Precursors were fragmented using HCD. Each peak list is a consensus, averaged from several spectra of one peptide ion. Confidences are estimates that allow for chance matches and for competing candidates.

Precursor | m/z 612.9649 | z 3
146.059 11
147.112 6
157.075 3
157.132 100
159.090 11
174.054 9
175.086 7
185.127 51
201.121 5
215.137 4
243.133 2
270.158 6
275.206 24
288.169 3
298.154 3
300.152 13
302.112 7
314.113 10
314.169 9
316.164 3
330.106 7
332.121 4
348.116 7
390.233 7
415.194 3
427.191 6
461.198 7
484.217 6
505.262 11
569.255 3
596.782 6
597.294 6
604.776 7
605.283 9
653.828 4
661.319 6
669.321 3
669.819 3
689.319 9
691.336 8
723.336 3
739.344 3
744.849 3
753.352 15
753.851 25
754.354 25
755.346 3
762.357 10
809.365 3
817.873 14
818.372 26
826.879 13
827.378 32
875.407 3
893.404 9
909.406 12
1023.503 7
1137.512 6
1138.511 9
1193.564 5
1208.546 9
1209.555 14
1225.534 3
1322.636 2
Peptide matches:
- ALEW[Oxidation]LADIW[Oxidation]W[Oxidation]DDKK, probability 0.99
Molecular formula: C86H121N19O26
Theoretical neutral mass: 1835.8730 Da
Backbone bonds with an ion: 10 of 13
Fragment assignments:
ion	m/z
y1	147.112
y2	275.206
y3	390.233
y4	505.262
y6	909.406
y8	1137.512
y8^2+	569.255
y9	1208.546
y9^2+	604.776
y10^2+	661.319
y11^2+	762.357
y12^2+	826.879
b2	185.127
b3	314.169
y5-H2O	689.319
y11-H2O^2+	753.352
y11-NH3^2+	753.851
y12-H2O^2+	817.873
y12-NH3^2+	818.372
a2	157.132
internal LE-CO	215.137
internal LE	243.133
internal W[Oxidation]L-CO	288.169
internal LAD	300.152
internal EW[Oxidation]-H2O	314.113
internal W[Oxidation]L	316.164
internal EW[Oxidation]	332.121
immonium W	159.090
y9^2+ isotope	605.283
y11-NH3^2+ isotope	754.354